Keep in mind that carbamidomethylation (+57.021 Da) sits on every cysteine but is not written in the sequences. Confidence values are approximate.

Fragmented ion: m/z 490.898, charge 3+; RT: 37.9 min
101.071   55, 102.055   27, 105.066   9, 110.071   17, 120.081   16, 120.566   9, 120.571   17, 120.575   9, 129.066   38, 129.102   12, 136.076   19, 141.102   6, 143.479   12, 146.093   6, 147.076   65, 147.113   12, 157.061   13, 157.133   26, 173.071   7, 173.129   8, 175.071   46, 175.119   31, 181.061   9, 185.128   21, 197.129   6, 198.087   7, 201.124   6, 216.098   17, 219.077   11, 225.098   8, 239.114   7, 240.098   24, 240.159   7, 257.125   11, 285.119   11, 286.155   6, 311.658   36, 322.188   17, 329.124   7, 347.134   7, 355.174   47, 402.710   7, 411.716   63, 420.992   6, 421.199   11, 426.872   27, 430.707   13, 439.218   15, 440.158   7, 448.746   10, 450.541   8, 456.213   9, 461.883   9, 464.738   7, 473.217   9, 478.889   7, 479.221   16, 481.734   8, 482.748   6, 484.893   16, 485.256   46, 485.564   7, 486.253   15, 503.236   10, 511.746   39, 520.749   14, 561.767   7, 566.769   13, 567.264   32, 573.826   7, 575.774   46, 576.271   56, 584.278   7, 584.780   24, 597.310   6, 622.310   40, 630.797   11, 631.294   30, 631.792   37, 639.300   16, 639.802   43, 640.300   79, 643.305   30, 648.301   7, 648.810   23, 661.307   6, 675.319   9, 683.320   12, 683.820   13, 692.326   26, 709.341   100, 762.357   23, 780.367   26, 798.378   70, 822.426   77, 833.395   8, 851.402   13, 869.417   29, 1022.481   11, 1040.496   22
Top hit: SSQQW[Dioxidation]ISHYFR
ID confidence: very likely
Competing matches: none
Calculated monoisotopic mass: 1469.6688 Da
Explained intensity: 58%
Cleavages seen: 10 of 10
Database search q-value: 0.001
Protein: Condensin complex subunit 1 (dpy-28, Q9U2M1)
Protein positions: 265-275
Organism: Caenorhabditis elegans
Precursor neutral mass: 1469.672 Da
Order taken from the database: none
Peak annotations: 175.12 y1, 322.19 y2, 485.26 y3, 622.31 y4, 311.66 y4^2, 709.34 y5, 355.17 y5^2, 822.43 y6, 411.72 y6^2, 1040.50 y7, 520.75 y7^2, 584.78 y8^2, 648.81 y9^2, 692.33 y10^2, 461.88 y10^3, 175.07 b2, 402.71 y6-H2O^2, 1022.48 y7-H2O, 511.75 y7-H2O^2, 575.77 y8-H2O^2, 576.27 y8-NH3^2, 639.80 y9-H2O^2, 640.30 y9-NH3^2, 683.32 y10-H2O^2, 157.06 b2-H2O, 285.12 b3-H2O, 147.08 a2, 484.89 precursor-H2O^3, 173.13 int IS-CO, 198.09 int SQ-H2O, 201.12 int IS, 216.10 int SQ, 225.10 int SH, 257.13 int QQ, 347.13 int QW[Dioxidation], 101.07 Imm-Q, 110.07 Imm-H, 120.08 Imm-F, 136.08 Imm-Y, 683.82 y10-H2O^2+i

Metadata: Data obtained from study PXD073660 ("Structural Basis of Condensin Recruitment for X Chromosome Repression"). Sample species: Caenorhabditis elegans. Enzyme: trypsin. The experiment used Orbitrap Ascend as its mass spectrometer.